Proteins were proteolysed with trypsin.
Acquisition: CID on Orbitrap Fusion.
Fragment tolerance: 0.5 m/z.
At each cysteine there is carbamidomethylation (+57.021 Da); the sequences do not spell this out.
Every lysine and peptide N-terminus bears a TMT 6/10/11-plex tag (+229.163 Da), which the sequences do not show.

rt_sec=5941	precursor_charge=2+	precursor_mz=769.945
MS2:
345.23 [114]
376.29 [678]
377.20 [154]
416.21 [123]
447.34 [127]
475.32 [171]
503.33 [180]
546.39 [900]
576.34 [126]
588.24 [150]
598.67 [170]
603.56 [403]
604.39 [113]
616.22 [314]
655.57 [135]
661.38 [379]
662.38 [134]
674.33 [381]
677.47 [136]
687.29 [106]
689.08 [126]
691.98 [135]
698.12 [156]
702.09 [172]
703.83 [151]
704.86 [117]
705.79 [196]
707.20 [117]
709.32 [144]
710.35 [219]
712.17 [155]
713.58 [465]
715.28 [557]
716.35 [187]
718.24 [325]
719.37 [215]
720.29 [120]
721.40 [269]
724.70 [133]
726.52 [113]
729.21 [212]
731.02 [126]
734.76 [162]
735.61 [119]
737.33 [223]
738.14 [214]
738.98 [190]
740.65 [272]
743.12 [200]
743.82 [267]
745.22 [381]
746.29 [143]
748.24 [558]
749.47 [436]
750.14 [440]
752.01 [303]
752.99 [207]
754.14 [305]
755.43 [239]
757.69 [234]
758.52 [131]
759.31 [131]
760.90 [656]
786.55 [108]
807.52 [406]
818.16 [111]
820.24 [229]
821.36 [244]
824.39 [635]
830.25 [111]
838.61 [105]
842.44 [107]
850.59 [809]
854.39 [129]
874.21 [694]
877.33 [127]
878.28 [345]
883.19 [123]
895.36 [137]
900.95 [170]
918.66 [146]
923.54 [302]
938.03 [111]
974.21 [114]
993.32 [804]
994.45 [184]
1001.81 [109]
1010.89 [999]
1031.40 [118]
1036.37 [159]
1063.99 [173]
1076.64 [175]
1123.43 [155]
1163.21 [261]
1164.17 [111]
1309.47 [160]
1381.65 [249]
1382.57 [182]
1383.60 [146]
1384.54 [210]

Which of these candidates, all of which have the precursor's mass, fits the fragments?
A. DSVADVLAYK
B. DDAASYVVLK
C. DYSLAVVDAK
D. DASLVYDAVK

The answer is D.

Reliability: 99%
Annotation: b1 = 345.23 | y1 = 376.29 | y1 13C = 377.20 | b2 = 416.21 | y2 = 475.32 | b3 = 503.33 | y3 = 546.39 | a4 = 588.24 | b4 = 616.22 | y4 = 661.38 | y4 13C = 662.38 | b5 = 715.28 | b5 13C = 716.35 | p-H2O^2 = 760.90 | y5 = 824.39 | b6 = 878.28 | y6 = 923.54 | b7 = 993.32 | b7 13C = 994.45 | y8 = 1123.43